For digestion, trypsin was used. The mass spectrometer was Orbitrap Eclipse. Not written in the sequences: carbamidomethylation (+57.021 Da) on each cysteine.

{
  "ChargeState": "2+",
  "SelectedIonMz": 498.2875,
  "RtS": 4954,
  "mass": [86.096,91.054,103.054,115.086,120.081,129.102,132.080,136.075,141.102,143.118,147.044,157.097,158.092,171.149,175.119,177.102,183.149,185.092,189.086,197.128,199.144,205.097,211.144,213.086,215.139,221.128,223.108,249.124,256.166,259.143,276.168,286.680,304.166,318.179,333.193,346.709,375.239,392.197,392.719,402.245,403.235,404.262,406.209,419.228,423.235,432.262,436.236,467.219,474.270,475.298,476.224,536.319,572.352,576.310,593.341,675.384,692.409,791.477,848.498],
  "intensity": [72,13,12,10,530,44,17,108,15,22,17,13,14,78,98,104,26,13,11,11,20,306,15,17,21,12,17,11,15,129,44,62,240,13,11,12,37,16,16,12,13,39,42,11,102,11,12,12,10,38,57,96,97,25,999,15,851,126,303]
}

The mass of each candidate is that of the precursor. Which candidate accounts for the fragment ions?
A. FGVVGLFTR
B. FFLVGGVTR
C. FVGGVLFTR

FGVVGLFTR, labeled A. Matched b and y ions by option: 12 for A, 5 for B and 8 for C.

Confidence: 99%
Matched peaks: 86.096 = immonium L/I | 120.081 = immonium F | 129.102 = internal GV-CO | 157.097 = internal GV | 158.092 = y1-NH3 | 171.149 = internal VV-CO | 175.119 = y1 | 177.102 = a2 | 199.144 = internal VV | 205.097 = b2 | 221.128 = internal FT-CO | 249.124 = internal FT | 256.166 = internal GVV | 259.143 = y2-NH3 | 276.168 = y2 | 304.166 = b3 | 318.179 = internal GLF | 346.709 = y6²⁺ | 375.239 = a4 | 403.235 = b4 | 406.209 = y3-NH3 | 419.228 = internal GLFT | 423.235 = y3 | 536.319 = y4 | 576.310 = y5-NH3 | 593.341 = y5 | 675.384 = y6-NH3 | 692.409 = y6 | 791.477 = y7 | 848.498 = y8